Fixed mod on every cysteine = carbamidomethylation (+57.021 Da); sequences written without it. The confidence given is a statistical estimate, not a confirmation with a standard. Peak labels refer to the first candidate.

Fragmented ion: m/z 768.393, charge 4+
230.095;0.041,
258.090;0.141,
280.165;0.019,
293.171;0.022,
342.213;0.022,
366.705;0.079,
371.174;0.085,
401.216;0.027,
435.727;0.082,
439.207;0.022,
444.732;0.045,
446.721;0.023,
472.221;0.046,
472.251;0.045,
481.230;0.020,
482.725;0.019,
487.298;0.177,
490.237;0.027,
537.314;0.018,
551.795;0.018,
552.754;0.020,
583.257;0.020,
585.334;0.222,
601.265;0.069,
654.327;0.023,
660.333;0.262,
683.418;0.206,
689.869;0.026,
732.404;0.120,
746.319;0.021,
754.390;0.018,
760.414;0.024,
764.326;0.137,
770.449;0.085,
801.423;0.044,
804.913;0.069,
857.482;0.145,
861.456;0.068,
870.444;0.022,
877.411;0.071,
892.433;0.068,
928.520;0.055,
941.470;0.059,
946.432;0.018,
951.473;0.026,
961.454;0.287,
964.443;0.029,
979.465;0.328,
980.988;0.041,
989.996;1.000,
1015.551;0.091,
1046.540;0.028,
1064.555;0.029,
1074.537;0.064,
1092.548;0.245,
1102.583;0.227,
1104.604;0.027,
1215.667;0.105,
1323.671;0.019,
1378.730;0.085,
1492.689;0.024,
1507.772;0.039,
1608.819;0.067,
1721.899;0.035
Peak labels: y4 487.298, y6 +PV 683.418, y6^2+ 342.213, y7 +S 770.449, y8 +S 857.482, y9 +A 928.520, y10 +S 1015.551, y11 +S 1102.583, y11^2+ 551.795, y12 +I 1215.667, y13 +Y 1378.730, y13^2+ 689.869, y14 +E 1507.772, y14^2+ 754.390, y15 +T 1608.819, y15^2+ 804.913, y16 +I 1721.899, y16^2+ 861.456, y17^2+ +C 941.470, y18^2+ +P 989.996, y18^3+ 660.333, y19^2+ +I 1046.540, b5 472.251, b6 +L 585.334, b6^2+ 293.171, b7 +F 732.404, b7^2+ 366.705, b8 +C 892.433, b8^2+ 446.721, b9 +S 979.465, b9^2+ 490.237, b10 +I 1092.548, y18-H2O^2+ 980.988, b9-H2O 961.454, b9-H2O^2+ 481.230, b10-H2O 1074.537, a9 951.473, a10 1064.555, int PC-CO 230.095, int PC 258.090, int IPC 371.174, int PCIT 472.221, int PCITE 601.265, int PCITEY 764.326
Proposed peptides:
- KGSAQLFCSIPCITEYISSASSPVPSKR	0.99
Calculated monoisotopic mass: 3069.5263 Da | Matched intensity: 89% | From protein: Zinc finger MYM-type protein 1 (ZMYM1, Q5SVZ6) | Organism: Homo sapiens | Measured neutral mass: 3069.543 Da

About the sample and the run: Organism(s): Homo sapiens. Digest: trypsin. Fragmentation was done with HCD.